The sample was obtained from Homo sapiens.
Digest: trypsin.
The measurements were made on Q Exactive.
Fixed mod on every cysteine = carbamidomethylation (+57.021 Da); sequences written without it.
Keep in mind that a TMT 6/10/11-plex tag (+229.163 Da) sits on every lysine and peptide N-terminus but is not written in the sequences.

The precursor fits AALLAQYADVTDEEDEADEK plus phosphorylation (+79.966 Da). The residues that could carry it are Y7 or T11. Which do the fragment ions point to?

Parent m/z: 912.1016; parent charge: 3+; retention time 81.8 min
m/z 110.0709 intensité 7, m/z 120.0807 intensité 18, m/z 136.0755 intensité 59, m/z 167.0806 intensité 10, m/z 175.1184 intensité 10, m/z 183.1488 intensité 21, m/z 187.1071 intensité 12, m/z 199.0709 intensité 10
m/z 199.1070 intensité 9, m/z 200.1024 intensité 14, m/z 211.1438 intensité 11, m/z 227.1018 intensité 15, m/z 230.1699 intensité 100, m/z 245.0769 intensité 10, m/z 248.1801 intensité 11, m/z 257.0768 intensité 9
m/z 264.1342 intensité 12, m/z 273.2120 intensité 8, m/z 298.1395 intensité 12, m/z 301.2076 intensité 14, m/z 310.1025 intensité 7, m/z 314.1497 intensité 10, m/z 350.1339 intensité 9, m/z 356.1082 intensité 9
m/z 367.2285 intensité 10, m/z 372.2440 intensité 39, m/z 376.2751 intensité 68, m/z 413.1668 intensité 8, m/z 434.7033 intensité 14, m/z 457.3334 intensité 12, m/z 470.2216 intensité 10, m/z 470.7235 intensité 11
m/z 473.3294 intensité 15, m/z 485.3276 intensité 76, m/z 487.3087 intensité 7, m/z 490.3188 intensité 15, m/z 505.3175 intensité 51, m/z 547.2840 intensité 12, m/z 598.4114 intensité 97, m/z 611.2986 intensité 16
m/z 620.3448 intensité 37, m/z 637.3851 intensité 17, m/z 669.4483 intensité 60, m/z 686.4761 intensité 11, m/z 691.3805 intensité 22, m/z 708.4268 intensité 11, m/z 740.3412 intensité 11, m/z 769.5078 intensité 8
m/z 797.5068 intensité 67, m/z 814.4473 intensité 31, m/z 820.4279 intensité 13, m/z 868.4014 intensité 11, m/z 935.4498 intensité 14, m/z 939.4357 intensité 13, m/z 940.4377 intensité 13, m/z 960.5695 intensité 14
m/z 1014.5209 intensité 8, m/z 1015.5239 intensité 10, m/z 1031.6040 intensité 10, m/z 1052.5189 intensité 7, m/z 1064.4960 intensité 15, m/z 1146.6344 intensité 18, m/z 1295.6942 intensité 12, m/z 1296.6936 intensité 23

A modification at T11 accounts for b7 at 960.5695, b8 at 1031.6040 and b9 at 1146.6344, whereas one at Y7 does not. T11 is the site: AALLAQYADVT[+79.9663]DEEDEADEK.

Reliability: good
Interpreted peaks: 376.28 is y1 | 505.32 is y2 | 620.34 is y3 | 691.38 is y4 | 820.43 is y5 | 935.45 is y6 | 1064.50 is y7 | 301.21 is b1 | 372.24 is b2 | 485.33 is b3 | 598.41 is b4 | 669.45 is b5 | 797.51 is b6 | 960.57 is b7 | 1031.60 is b8 | 1146.63 is b9 | 487.31 is y2-18 | 273.21 is a1 | 457.33 is a3 | 769.51 is a6 | 200.10 is internal AQ | 245.08 is internal DE | 350.13 is internal YAD | 136.08 is Y immonium | 230.17 is whole tag